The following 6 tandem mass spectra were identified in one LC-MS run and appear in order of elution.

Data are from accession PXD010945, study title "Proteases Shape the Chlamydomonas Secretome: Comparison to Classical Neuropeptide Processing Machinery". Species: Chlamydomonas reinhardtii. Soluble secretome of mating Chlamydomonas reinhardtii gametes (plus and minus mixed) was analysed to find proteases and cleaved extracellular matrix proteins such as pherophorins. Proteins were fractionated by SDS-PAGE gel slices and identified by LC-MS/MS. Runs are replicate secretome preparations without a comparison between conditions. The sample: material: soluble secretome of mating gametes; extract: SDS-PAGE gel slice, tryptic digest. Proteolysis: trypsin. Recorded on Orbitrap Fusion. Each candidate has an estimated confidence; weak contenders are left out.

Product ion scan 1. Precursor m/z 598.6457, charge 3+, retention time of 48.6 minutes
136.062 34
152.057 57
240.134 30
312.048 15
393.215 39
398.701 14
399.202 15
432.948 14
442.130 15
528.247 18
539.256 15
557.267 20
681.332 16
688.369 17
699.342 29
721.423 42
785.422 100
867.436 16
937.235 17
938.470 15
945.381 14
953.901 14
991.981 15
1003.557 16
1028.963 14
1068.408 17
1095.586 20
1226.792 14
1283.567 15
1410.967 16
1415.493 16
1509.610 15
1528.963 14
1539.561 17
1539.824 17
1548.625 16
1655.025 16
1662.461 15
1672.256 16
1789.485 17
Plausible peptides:
1) AAGGSAAAAAPAAAPPM[Oxidation]PTVK, 90%
Mass error: +0.6 ppm | Explained intensity: 42% | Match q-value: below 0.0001
Matched peaks:
136.062 34 unassigned
152.057 57 unassigned
240.134 30 AAP internal
312.048 15 unassigned
393.215 39 y7²⁺
398.701 14 unassigned
399.202 15 unassigned
432.948 14 unassigned
442.130 15 unassigned
528.247 18 unassigned
539.256 15 b8-H2O
557.267 20 b8
681.332 16 b10-H2O
688.369 17 y6
699.342 29 b10
721.423 42 y7-CH4SO
785.422 100 y7
867.436 16 b12
937.235 17 unassigned
938.470 15 b13
945.381 14 unassigned
953.901 14 unassigned
991.981 15 unassigned
1003.557 16 unassigned
1028.963 14 unassigned
1068.408 17 unassigned
1095.586 20 y11
1226.792 14 unassigned
1283.567 15 unassigned
1410.967 16 unassigned
1415.493 16 unassigned
1509.610 15 unassigned
1528.963 14 unassigned
1539.561 17 unassigned
1539.824 17 unassigned
1548.625 16 unassigned
1655.025 16 unassigned
1662.461 15 unassigned
1672.256 16 unassigned
1789.485 17 unassigned

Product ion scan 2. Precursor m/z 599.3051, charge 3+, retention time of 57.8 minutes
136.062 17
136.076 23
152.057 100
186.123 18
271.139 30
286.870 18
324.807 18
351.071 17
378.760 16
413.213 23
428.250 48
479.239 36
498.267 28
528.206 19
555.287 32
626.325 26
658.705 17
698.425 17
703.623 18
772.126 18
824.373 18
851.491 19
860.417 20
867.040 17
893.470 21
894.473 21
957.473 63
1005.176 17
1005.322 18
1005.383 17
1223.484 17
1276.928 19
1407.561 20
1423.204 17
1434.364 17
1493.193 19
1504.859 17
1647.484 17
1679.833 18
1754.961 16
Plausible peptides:
1) AGAAAAAAAAAAPDVAM[Oxidation]PPSK, 90%
Mass error: +0.0 ppm | Explained intensity: 34% | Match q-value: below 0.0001
Matched peaks:
136.062 17 unassigned
136.076 23 unassigned
152.057 100 unassigned
186.123 18 unassigned
271.139 30 b4
286.870 18 unassigned
324.807 18 unassigned
351.071 17 unassigned
378.760 16 unassigned
413.213 23 b6
428.250 48 y4
479.239 36 y9²⁺
498.267 28 unassigned
528.206 19 unassigned
555.287 32 b8
626.325 26 b9
658.705 17 unassigned
698.425 17 unassigned
703.623 18 unassigned
772.126 18 unassigned
824.373 18 unassigned
851.491 19 unassigned
860.417 20 y8
867.040 17 unassigned
893.470 21 y9-CH4SO
894.473 21 y9-CH4SO iso1
957.473 63 y9
1005.176 17 unassigned
1005.322 18 unassigned
1005.383 17 unassigned
1223.484 17 unassigned
1276.928 19 unassigned
1407.561 20 unassigned
1423.204 17 unassigned
1434.364 17 unassigned
1493.193 19 unassigned
1504.859 17 unassigned
1647.484 17 unassigned
1679.833 18 unassigned
1754.961 16 unassigned

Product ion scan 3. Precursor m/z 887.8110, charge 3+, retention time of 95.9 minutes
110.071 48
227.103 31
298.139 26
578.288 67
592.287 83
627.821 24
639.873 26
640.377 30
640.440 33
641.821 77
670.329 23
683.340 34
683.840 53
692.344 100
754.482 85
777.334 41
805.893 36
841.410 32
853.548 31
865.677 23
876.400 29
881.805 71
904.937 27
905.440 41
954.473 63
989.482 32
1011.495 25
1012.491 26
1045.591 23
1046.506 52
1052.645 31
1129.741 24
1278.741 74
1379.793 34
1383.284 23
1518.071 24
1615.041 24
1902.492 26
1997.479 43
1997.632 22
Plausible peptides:
1) FSGGSHGFVIGHVTPEAQVGGPIALVK, 90%
Mass error: +1.4 ppm | Explained intensity: 73% | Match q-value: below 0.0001
Matched peaks:
110.071 48 Imm-H
227.103 31 PE internal
298.139 26 PEA internal
578.288 67 unassigned
592.287 83 b12²⁺
627.821 24 unassigned
639.873 26 y13²⁺
640.377 30 y13²⁺ iso1
640.440 33 y6
641.821 77 b13²⁺
670.329 23 unassigned
683.340 34 b14-H2O²⁺
683.840 53 b14-H2O²⁺ iso1
692.344 100 b14²⁺
754.482 85 y8
777.334 41 b8
805.893 36 unassigned
841.410 32 unassigned
853.548 31 y9
865.677 23 unassigned
876.400 29 b9
881.805 71 prec-H2O³⁺
904.937 27 b18²⁺
905.440 41 b18²⁺ iso1
954.473 63 b19²⁺
989.482 32 b10
1011.495 25 b21²⁺
1012.491 26 unassigned
1045.591 23 unassigned
1046.506 52 b11
1052.645 31 y11
1129.741 24 unassigned
1278.741 74 y13
1379.793 34 y14
1383.284 23 unassigned
1518.071 24 unassigned
1615.041 24 unassigned
1902.492 26 unassigned
1997.479 43 unassigned
1997.632 22 unassigned

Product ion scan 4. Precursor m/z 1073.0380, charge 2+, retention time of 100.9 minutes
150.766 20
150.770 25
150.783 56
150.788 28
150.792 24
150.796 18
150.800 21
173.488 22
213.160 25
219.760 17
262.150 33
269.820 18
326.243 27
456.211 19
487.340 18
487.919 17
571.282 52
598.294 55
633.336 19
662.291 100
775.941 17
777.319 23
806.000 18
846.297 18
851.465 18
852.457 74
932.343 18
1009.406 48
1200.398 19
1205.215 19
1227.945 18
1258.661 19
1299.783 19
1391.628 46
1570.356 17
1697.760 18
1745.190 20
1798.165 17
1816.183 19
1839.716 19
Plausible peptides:
1) VILLNSNPATIMTDPGM[Oxidation]ADR, 90%
Mass error: +0.4 ppm | Explained intensity: 30% | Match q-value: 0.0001
Matched peaks:
150.766 20 unassigned
150.770 25 unassigned
150.783 56 unassigned
150.788 28 unassigned
150.792 24 unassigned
150.796 18 unassigned
150.800 21 unassigned
173.488 22 unassigned
213.160 25 b2
219.760 17 unassigned
262.150 33 unassigned
269.820 18 unassigned
326.243 27 b3
456.211 19 unassigned
487.340 18 unassigned
487.919 17 unassigned
571.282 52 unassigned
598.294 55 y6-CH4SO
633.336 19 unassigned
662.291 100 y6
775.941 17 unassigned
777.319 23 y7
806.000 18 unassigned
846.297 18 unassigned
851.465 18 unassigned
852.457 74 unassigned
932.343 18 unassigned
1009.406 48 y9
1200.398 19 unassigned
1205.215 19 unassigned
1227.945 18 unassigned
1258.661 19 unassigned
1299.783 19 unassigned
1391.628 46 y13
1570.356 17 unassigned
1697.760 18 unassigned
1745.190 20 unassigned
1798.165 17 unassigned
1816.183 19 unassigned
1839.716 19 unassigned

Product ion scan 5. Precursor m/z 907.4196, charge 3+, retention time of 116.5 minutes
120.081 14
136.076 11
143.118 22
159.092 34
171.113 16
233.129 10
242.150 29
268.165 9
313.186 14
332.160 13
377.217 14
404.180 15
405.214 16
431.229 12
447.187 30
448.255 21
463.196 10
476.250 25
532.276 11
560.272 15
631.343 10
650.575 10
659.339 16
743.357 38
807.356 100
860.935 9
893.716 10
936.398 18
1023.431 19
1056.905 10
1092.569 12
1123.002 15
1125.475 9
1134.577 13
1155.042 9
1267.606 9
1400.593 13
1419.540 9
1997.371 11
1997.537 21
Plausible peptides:
1) GLAYAPYADLVWFETSEPSM[Oxidation]EEAK, 90%
Mass error: +0.2 ppm | Explained intensity: 74% | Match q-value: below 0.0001
Matched peaks:
120.081 14 Imm-F
136.076 11 Imm-Y
143.118 22 a2
159.092 34 Imm-W
171.113 16 b2
233.129 10 unassigned
242.150 29 b3
268.165 9 unassigned
313.186 14 unassigned
332.160 13 YAP internal
377.217 14 a4
404.180 15 y7²⁺
405.214 16 b4
431.229 12 unassigned
447.187 30 PYAD internal
448.255 21 a5
463.196 10 WFE internal
476.250 25 b5
532.276 11 unassigned
560.272 15 PYADL internal
631.343 10 unassigned
650.575 10 unassigned
659.339 16 PYADLV internal
743.357 38 y7-CH4SO
807.356 100 y7
860.935 9 unassigned
893.716 10 unassigned
936.398 18 y8
1023.431 19 y9
1056.905 10 unassigned
1092.569 12 unassigned
1123.002 15 y19²⁺
1125.475 9 unassigned
1134.577 13 b11
1155.042 9 unassigned
1267.606 9 unassigned
1400.593 13 y12
1419.540 9 unassigned
1997.371 11 unassigned
1997.537 21 unassigned

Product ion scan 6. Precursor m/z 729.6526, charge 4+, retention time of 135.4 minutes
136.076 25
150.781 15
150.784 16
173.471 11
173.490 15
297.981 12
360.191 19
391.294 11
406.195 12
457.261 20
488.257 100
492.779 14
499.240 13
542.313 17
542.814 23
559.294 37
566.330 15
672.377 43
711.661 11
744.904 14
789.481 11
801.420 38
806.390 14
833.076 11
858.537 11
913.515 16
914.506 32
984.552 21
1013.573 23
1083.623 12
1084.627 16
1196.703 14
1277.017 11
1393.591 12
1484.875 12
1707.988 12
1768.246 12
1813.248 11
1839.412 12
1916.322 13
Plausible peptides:
1) IGAGAPVYLAAVLEYLTAEVLELAGNAAR, 90%
Mass error: +0.3 ppm | Explained intensity: 56% | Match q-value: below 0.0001
Matched peaks:
136.076 25 Imm-Y
150.781 15 unassigned
150.784 16 unassigned
173.471 11 unassigned
173.490 15 unassigned
297.981 12 unassigned
360.191 19 PVY internal
391.294 11 unassigned
406.195 12 LEY internal
457.261 20 unassigned
488.257 100 y5
492.779 14 unassigned
499.240 13 unassigned
542.313 17 unassigned
542.814 23 unassigned
559.294 37 y6
566.330 15 b7
672.377 43 y7
711.661 11 unassigned
744.904 14 unassigned
789.481 11 unassigned
801.420 38 y8
806.390 14 unassigned
833.076 11 unassigned
858.537 11 unassigned
913.515 16 b10
914.506 32 y9
984.552 21 b11
1013.573 23 y10
1083.623 12 b12
1084.627 16 b12 iso1
1196.703 14 b13
1277.017 11 unassigned
1393.591 12 unassigned
1484.875 12 unassigned
1707.988 12 unassigned
1768.246 12 unassigned
1813.248 11 unassigned
1839.412 12 unassigned
1916.322 13 unassigned